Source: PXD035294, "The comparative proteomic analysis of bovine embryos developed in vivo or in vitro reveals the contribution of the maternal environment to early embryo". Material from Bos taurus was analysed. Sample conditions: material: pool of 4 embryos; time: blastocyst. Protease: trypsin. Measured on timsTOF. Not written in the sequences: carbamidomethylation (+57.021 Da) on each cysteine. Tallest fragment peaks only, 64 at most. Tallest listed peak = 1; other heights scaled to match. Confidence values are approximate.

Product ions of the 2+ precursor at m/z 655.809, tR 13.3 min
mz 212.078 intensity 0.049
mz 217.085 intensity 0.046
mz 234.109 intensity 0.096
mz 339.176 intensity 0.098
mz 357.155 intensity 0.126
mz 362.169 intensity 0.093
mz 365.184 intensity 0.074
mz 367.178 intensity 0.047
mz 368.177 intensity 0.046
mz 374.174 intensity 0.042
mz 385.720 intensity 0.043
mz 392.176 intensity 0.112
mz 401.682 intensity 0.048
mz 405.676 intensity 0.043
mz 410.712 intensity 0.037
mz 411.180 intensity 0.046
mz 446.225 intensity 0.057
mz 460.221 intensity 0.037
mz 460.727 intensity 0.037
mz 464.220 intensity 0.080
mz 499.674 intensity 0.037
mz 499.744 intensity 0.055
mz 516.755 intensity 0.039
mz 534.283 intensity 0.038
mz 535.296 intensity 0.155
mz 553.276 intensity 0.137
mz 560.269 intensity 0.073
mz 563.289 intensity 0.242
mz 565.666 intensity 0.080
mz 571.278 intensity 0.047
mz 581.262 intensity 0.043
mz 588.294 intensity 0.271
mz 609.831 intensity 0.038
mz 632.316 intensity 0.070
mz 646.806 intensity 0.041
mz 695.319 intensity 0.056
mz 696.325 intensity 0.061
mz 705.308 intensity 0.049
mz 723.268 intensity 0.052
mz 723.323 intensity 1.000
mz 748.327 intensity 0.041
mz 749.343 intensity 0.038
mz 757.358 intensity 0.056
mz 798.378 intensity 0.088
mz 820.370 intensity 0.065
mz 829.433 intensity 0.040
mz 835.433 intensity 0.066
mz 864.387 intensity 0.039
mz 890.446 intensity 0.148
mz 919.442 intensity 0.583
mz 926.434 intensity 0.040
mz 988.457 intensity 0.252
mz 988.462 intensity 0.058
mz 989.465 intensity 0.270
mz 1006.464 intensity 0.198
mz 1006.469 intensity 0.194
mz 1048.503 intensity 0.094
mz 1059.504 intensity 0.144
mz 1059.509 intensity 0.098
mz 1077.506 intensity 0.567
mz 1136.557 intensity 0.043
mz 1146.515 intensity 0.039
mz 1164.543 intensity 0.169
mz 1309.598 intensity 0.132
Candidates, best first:
  AASHPVCPVSASQ [99%]
Molecular formula: C54H87N17O19S
Monoisotopic mass: 1309.6085 Da
Intensity explained: 64%
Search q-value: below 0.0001
Taxon: Bos taurus
Neutral mass: 1309.603 Da
Explained peaks:
mz 212.078 intensity 0.049 <none>
mz 217.085 intensity 0.046 <y2-NH3>
mz 234.109 intensity 0.096 <y2>
mz 339.176 intensity 0.098 <a4>
mz 357.155 intensity 0.126 <int(PVC)>
mz 362.169 intensity 0.093 <b7++>
mz 365.184 intensity 0.074 <none>
mz 367.178 intensity 0.047 <b4>
mz 368.177 intensity 0.046 <none>
mz 374.174 intensity 0.042 <y4-H2O>
mz 385.720 intensity 0.043 <none>
mz 392.176 intensity 0.112 <y4>
mz 401.682 intensity 0.048 <b8-H2O++>
mz 405.676 intensity 0.043 <none>
mz 410.712 intensity 0.037 <none>
mz 411.180 intensity 0.046 <none>
mz 446.225 intensity 0.057 <none>
mz 460.221 intensity 0.037 <b9++>
mz 460.727 intensity 0.037 <b9++ M+1>
mz 464.220 intensity 0.080 <b5>
mz 499.674 intensity 0.037 <none>
mz 499.744 intensity 0.055 <none>
mz 516.755 intensity 0.039 <none>
mz 534.283 intensity 0.038 <none>
mz 535.296 intensity 0.155 <a6>
mz 553.276 intensity 0.137 <int(PVCPV)>
mz 560.269 intensity 0.073 <none>
mz 563.289 intensity 0.242 <b6>
mz 565.666 intensity 0.080 <none>
mz 571.278 intensity 0.047 <y6-NH3>
mz 581.262 intensity 0.043 <none>
mz 588.294 intensity 0.271 <y6>
mz 609.831 intensity 0.038 <none>
mz 632.316 intensity 0.070 <none>
mz 646.806 intensity 0.041 <parent-H2O++>
mz 695.319 intensity 0.056 <none>
mz 696.325 intensity 0.061 <none>
mz 705.308 intensity 0.049 <b7-H2O>
mz 723.268 intensity 0.052 <none>
mz 723.323 intensity 1.000 <b7>
mz 748.327 intensity 0.041 <y7>
mz 749.343 intensity 0.038 <none>
mz 757.358 intensity 0.056 <none>
mz 798.378 intensity 0.088 <none>
mz 820.370 intensity 0.065 <b8>
mz 829.433 intensity 0.040 <none>
mz 835.433 intensity 0.066 <none>
mz 864.387 intensity 0.039 <none>
mz 890.446 intensity 0.148 <none>
mz 919.442 intensity 0.583 <b9>
mz 926.434 intensity 0.040 <y9-H2O>
mz 988.457 intensity 0.252 <none>
mz 988.462 intensity 0.058 <b10-H2O>
mz 989.465 intensity 0.270 <none>
mz 1006.464 intensity 0.198 <none>
mz 1006.469 intensity 0.194 <b10>
mz 1048.503 intensity 0.094 <none>
mz 1059.504 intensity 0.144 <b11-H2O>
mz 1059.509 intensity 0.098 <none>
mz 1077.506 intensity 0.567 <b11>
mz 1136.557 intensity 0.043 <none>
mz 1146.515 intensity 0.039 <b12-H2O>
mz 1164.543 intensity 0.169 <b12>
mz 1309.598 intensity 0.132 <none>